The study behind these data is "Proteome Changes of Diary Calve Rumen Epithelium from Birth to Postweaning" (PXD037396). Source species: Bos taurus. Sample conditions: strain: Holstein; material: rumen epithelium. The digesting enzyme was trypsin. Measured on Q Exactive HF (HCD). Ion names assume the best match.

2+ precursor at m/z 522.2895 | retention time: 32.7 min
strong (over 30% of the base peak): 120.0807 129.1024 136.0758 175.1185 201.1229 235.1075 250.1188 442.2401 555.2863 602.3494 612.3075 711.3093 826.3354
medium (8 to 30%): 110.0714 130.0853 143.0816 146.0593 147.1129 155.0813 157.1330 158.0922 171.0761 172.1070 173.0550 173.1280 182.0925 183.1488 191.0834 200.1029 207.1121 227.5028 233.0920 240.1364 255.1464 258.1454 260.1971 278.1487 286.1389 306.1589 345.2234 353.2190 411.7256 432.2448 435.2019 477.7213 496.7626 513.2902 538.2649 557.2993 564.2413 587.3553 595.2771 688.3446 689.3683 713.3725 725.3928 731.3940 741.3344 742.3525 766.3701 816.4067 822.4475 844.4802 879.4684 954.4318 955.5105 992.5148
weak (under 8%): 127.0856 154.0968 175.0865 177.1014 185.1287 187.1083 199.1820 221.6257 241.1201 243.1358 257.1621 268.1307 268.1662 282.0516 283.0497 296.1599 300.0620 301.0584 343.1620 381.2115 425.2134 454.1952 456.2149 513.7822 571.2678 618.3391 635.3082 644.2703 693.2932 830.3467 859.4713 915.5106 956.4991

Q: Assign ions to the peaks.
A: 129.1024: y1-18, 130.0853: y1-17, 147.1129: y1, 172.1070: a2, 182.0925: b2-18, 200.1029: b2, 260.1971: y2, 296.1599: b3-17, 432.2448: y4, 513.2902: prec-18(2+), 513.7822: prec-17(2+), 602.3494: y6, 731.3940: y7, 766.3701: b8-18, 844.4802: y8, 915.5106: y9

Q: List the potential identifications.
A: QALEGLGDLK (confidence 99%)

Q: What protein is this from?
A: Histidine--tRNA ligase, cytoplasmic (HARS1, Q2KI84), residues 294 to 303 (shared; other genes: 2).